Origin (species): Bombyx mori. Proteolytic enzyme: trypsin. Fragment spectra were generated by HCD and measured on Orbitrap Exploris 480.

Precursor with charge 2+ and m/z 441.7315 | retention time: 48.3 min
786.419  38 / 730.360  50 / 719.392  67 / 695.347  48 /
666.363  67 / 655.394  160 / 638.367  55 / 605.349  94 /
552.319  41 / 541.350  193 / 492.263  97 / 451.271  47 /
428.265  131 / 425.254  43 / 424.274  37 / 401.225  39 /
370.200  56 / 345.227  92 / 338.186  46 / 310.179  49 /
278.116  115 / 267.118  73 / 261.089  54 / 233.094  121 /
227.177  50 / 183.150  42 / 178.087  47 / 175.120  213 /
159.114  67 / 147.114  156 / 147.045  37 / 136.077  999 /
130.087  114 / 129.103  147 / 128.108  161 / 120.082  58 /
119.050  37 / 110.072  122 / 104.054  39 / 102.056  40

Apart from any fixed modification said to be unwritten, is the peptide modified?
Yes. The peptide carries the following: oxidation on M4.

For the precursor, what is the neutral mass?
Mass (neutral) 881.448 Da, computed as (m/z − 1.00728) × 2.

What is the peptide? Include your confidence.
- YNIM(+15.99)AVR, firm, 99%

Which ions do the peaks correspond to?
136.077 (Imm-Y), 175.120 (y(1)), 541.350 (y(5)-CH4SO), 655.394 (y(6)-CH4SO), 428.265 (y(4)-CH4SO), 278.116 (b(2)), 492.263 (y(4)), 605.349 (y(5)), 345.227 (y(3)), 719.392 (y(6)), 261.089 (b(2)-NH3), 104.054 (Imm-M)